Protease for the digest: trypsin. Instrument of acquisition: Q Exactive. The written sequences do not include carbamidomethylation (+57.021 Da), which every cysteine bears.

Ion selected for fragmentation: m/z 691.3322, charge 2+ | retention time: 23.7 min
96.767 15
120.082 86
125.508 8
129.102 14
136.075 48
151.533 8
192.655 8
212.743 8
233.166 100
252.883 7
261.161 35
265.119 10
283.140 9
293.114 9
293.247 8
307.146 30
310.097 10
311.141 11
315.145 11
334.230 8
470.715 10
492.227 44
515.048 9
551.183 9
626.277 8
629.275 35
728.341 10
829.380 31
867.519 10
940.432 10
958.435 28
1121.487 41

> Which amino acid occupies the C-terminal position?
K (lysine).

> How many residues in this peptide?
11 residues long.

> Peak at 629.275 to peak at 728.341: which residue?
A difference of 99.066 is observed; it matches valine (V), residue mass 99.068.

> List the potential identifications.
IFYETVHGQCK
Confidence: 0.99
Could also be: none found

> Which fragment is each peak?
307.15	y2
492.23	y4
629.28	y5
315.15	y5 2+
728.34	y6
958.44	y8
1121.49	y9
261.16	b2
129.10	y1-H2O
940.43	y8-H2O
470.72	y8-H2O 2+
626.28	y10-NH3 2+
233.17	a2
265.12	internal YE-CO
283.14	internal FY-CO
293.11	internal YE
311.14	internal FY
120.08	F immonium
136.08	Y immonium